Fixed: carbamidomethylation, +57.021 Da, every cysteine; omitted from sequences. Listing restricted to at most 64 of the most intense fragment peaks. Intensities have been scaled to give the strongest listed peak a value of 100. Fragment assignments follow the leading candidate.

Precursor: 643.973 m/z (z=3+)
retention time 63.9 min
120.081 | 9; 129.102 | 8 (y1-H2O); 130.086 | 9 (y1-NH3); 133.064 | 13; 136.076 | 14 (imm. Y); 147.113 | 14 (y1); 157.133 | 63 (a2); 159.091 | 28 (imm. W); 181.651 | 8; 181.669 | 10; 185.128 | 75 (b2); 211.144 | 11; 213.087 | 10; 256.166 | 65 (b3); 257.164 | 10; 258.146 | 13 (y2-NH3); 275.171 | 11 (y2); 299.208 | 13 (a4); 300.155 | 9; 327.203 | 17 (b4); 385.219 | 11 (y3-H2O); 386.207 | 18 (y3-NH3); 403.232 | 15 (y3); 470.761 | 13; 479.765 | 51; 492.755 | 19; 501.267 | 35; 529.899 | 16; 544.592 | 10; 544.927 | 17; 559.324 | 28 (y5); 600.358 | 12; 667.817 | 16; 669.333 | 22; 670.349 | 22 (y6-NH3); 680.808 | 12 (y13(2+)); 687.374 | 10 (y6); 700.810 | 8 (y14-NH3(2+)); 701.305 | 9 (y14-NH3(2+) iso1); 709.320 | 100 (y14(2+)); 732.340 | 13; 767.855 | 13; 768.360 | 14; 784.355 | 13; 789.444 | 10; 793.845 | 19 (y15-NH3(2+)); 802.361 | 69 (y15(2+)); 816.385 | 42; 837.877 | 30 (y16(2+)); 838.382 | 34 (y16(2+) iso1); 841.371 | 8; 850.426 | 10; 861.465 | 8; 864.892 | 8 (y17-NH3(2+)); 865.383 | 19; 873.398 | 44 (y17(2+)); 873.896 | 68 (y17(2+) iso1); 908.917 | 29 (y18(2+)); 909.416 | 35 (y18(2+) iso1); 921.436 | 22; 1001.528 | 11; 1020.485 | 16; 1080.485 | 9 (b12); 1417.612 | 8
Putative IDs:
1. LAAAWGGSGSEAYQGVQQK with a sodium ion in place of a proton (+21.982 Da) (unlocalised) [probable, 90%]
Neutral mass: 1928.897 Da

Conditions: The sample material stems from Mycobacterium tuberculosis H37Rv. Proteins were cut into peptides with trypsin. Analysis was carried out on Orbitrap Eclipse.